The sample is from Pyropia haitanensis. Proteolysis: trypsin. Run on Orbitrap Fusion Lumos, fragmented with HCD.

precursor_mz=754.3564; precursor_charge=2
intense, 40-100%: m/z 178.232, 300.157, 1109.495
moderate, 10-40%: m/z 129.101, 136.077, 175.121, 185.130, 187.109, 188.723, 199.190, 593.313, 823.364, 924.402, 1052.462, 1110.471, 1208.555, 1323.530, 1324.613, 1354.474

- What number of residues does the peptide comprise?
  The peptide is 14 residues long.

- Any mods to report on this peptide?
  No, nothing to report.

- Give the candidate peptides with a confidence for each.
  IADVGQTDDFEAAR
Certainty: secure
Could also be: none close

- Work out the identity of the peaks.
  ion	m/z
y1	175.12
y5	593.31
y7	823.36
y8	924.40
y9	1052.46
y10	1109.50
y11	1208.56
b2	185.13
b3	300.16

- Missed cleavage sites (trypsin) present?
  It has none.

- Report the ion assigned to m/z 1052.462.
  mz=1052.462; ion=y9; description=the last 9 residues (QTDDFEAAR), charge 1+

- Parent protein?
  Uncharacterized protein (I4F81_006401, A0ACC3C211, Pyropia yezoensis), residues 57 to 70 (shared; other genes: 1).